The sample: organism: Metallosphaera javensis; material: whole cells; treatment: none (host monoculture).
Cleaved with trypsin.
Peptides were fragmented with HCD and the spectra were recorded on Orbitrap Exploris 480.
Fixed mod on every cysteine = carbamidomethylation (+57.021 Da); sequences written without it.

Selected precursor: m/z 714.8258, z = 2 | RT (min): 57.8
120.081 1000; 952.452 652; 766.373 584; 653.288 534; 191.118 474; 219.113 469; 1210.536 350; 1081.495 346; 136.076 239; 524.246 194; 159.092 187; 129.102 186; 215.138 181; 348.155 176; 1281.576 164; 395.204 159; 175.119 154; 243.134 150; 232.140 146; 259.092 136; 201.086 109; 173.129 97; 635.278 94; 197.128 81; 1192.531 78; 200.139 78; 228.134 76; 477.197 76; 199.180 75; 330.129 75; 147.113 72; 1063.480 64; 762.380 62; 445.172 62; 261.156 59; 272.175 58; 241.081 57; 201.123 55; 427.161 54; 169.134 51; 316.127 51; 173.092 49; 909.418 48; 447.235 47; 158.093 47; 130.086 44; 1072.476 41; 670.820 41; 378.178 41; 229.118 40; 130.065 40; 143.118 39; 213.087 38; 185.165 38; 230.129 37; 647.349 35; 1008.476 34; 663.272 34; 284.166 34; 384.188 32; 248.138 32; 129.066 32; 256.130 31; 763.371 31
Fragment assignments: 120.08 (immonium F), 136.08 (immonium Y), 158.09 (y1-NH3), 159.09 (immonium W), 173.09 (int(AE-CO)), 175.12 (y1), 191.12 (a2), 201.09 (int(AE)), 215.14 (int(IE-CO)), 219.11 (b2), 232.14 (y2), 241.08 (int(EE-H2O)), 243.13 (int(IE)), 259.09 (int(EE)), 316.13 (int(EW)), 330.13 (int(AEE)), 348.16 (b3), 378.18 (y3-NH3), 395.20 (y3), 427.16 (int(EEW-H2O)), 445.17 (int(EEW)), 477.20 (b4), 524.25 (y4), 635.28 (y5-H2O), 653.29 (y5), 663.27 (b5), 766.37 (y6), 952.45 (y7), 1063.48 (y8-H2O), 1081.50 (y8), 1192.53 (y9-H2O), 1210.54 (y9), 1281.58 (y10)
First choice: FAEEWIEEYGR, 0.99
Chemical formula: C66H89N15O21; Monoisotopic mass: 1427.6357 Da; Mass error: +0.9 ppm; Share of listed intensity explained: 81%; Bond coverage: 10 of 10; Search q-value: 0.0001